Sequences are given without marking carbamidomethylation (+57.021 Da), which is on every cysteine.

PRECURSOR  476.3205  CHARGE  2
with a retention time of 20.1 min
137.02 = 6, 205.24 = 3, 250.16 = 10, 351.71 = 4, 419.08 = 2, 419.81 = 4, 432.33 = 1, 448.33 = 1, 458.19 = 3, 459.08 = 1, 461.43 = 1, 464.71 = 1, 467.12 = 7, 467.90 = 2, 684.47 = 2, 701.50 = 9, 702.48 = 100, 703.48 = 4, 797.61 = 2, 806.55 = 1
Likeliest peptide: IK[Label:13C(6)15N(2)]PHVTIK[Label:13C(6)15N(2)] (secure)
PTMs: a heavy SILAC label on K2 and a heavy SILAC label on K8
Formula: C32[13C]12H78N8[15N]4O10
Calculated mass: 950.6248 Da
Intensity explained: 79%
Backbone bonds with an ion: 3 of 7
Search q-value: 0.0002
Protein's organism: Staphylococcus aureus
Neutral mass: 950.626 Da
Assigned peaks:
  702.48 y6
  351.71 y6++
  419.81 y7++
  250.16 b2
  797.61 b7
  137.02 y1-H2O
  703.48 y6 isotope

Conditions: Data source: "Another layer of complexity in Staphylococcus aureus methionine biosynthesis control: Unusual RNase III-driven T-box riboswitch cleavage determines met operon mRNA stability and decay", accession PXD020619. Sample organism: Staphylococcus aureus subsp. aureus str. Newman. Digestion was done with trypsin. Fragmentation mode: CID. Fragment masses are of low resolution, good to about 0.5 m/z.